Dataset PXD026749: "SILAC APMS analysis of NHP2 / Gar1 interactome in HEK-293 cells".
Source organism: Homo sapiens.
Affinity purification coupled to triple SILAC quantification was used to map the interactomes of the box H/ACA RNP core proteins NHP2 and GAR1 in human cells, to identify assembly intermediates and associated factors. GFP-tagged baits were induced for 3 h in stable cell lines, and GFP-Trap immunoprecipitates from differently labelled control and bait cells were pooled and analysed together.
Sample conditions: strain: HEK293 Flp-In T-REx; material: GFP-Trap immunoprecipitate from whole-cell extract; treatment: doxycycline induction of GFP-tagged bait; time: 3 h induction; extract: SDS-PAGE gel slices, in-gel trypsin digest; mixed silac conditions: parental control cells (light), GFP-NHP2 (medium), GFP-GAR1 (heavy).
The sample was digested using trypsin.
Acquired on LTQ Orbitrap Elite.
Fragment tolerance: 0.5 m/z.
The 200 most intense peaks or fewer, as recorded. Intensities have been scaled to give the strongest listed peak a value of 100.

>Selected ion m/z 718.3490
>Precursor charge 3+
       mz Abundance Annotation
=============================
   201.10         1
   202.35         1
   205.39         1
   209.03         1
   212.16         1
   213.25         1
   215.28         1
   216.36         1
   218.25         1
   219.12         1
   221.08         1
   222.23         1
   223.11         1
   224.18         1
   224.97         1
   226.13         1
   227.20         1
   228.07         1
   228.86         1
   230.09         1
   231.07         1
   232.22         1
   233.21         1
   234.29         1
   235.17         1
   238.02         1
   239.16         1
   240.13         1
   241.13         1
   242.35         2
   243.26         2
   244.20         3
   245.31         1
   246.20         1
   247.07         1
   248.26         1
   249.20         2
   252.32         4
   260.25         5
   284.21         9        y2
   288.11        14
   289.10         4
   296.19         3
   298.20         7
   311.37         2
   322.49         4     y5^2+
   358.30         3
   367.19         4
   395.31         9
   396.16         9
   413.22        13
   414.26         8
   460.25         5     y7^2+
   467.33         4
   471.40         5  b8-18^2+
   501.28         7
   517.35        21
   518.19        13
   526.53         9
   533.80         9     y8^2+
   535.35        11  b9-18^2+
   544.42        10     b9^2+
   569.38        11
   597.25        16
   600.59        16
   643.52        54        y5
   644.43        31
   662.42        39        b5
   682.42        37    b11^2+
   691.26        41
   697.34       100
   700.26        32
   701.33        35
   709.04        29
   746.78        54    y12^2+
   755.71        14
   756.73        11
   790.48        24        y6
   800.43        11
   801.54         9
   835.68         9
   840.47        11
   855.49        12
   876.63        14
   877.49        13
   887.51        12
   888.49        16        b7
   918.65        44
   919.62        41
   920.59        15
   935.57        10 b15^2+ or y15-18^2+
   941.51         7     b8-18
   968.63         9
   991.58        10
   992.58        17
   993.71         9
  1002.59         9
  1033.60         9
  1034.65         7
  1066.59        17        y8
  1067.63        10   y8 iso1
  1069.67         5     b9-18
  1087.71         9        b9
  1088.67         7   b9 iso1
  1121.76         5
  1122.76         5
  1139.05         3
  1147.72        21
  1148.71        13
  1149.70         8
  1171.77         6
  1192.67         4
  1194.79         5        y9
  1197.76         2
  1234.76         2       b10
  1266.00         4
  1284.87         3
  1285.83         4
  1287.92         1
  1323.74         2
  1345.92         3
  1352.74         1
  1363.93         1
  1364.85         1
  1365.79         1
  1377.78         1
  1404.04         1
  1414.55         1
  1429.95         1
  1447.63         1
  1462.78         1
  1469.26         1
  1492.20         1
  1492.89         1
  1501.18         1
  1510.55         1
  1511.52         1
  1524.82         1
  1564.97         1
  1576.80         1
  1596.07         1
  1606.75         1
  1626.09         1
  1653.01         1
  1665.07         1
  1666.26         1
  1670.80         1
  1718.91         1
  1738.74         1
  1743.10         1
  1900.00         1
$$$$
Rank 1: EK(+8.01)DR(+10.01)DPEAQFEM(+15.99)PYVVR(+10.01)
Probability: 99%
Modifications: a heavy SILAC label on K2, a heavy SILAC label on R4, oxidation on M12 and a heavy SILAC label on R17
Calculated mass: 2152.0253 Da
Mass error: -0.1 ppm
Backbone bonds with an ion: 8 of 16
Protein match: Protein arginine N-methyltransferase 5 (PRMT5, O14744)
Taxon: Homo sapiens
Measured neutral mass: 2152.025 Da